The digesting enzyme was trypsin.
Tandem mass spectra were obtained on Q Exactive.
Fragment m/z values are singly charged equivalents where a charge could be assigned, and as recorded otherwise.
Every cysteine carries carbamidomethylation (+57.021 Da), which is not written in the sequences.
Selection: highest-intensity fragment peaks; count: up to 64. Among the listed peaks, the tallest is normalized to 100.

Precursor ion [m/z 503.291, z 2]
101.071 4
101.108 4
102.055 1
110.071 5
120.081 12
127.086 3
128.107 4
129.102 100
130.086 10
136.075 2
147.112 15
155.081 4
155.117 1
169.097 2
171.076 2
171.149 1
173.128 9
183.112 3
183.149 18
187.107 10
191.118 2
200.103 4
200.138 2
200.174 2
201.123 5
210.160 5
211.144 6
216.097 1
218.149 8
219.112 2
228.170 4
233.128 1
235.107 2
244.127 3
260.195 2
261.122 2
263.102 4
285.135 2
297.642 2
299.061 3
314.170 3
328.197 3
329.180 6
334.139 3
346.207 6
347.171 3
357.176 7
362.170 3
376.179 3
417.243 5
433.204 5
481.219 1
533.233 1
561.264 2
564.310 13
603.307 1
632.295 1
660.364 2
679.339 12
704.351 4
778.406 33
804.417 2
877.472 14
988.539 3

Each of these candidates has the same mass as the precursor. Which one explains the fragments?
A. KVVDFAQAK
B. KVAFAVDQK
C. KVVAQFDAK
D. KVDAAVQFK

The answer is A, KVVDFAQAK.

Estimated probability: 99%
Peak assignments: 147.11 y1, 218.15 y2, 346.21 y3, 417.24 y4, 564.31 y5, 679.34 y6, 778.41 y7, 877.47 y8, 228.17 b2, 660.36 b6, 129.10 y1-H2O, 130.09 y1-NH3, 200.14 y2-H2O, 201.12 y2-NH3, 328.20 y3-H2O, 329.18 y3-NH3, 210.16 b2-H2O, 211.14 b2-NH3, 101.11 a1, 200.17 a2, 314.17 VVD internal, 334.14 DFA internal, 347.17 FAQ internal, 362.17 VDF internal, 433.20 VDFA internal, 101.07 imm. Q, 120.08 imm. F